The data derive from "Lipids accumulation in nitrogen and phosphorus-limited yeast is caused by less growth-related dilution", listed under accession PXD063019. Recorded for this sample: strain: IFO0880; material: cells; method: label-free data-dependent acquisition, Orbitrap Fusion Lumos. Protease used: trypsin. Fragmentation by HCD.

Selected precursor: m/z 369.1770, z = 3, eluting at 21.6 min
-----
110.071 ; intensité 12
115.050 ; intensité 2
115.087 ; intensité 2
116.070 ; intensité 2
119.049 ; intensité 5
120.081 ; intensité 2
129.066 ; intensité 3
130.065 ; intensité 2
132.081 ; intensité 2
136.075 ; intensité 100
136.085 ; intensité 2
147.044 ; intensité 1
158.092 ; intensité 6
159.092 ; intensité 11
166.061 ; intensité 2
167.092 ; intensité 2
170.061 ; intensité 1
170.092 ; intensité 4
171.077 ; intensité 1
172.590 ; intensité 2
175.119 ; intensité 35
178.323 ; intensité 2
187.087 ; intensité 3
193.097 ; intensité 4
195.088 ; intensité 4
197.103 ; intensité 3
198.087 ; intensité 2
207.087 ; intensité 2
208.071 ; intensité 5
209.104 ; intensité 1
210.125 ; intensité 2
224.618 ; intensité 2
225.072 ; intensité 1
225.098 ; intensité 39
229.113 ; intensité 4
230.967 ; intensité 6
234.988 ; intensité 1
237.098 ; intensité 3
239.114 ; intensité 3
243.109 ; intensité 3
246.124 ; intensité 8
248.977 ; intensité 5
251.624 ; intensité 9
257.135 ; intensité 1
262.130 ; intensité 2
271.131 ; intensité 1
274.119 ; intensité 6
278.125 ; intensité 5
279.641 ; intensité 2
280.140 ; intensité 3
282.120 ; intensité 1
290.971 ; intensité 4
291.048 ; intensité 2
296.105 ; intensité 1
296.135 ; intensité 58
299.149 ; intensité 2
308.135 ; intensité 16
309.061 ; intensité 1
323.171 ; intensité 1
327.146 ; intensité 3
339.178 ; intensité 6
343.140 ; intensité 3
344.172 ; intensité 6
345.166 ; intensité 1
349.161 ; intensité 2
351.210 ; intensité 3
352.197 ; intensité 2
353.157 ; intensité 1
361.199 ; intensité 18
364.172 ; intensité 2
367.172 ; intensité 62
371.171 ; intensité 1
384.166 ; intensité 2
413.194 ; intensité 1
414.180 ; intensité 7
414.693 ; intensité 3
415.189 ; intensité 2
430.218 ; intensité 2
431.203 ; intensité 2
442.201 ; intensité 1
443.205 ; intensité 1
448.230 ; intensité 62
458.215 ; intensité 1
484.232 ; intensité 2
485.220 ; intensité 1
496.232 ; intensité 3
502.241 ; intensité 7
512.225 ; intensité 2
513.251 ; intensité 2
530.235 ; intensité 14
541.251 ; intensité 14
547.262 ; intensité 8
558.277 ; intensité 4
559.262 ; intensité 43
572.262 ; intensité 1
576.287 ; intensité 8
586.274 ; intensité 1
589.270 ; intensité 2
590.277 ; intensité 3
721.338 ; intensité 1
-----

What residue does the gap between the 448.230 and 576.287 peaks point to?
Subtraction gives 128.057, which matches the residue mass of glutamine (Q) (128.059).

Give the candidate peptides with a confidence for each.
1. SHAAYQSWR (secure, 99%)

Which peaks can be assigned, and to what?
175.119 = y1+; 361.199 = y2+; 448.230 = y3+; 224.618 = y3++; 576.287 = y4+; 225.098 = b2+; 296.135 = b3+; 367.172 = b4+; 530.235 = b5+; 158.092 = y1-NH3+; 344.172 = y2-NH3+; 172.590 = y2-NH3++; 430.218 = y3-H2O+; 431.203 = y3-NH3+; 558.277 = y4-H2O+; 559.262 = y4-NH3+; 279.641 = y4-H2O++; 721.338 = y5-H2O+; 207.087 = b2-H2O+; 278.125 = b3-H2O+; 349.161 = b4-H2O+; 512.225 = b5-H2O+; 197.103 = a2+; 339.178 = a4+; 502.241 = a5+; 209.104 = int. HA; 246.124 = int. SW-CO; 274.119 = int. SW; 280.140 = int. HAA; 443.205 = int. HAAY; 110.071 = imm H; 136.075 = imm Y; 159.092 = imm W

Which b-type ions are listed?
b2, b3, b4 and b5.

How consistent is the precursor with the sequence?
The error is -0.8 ppm, given a calculated m/z of 369.1773.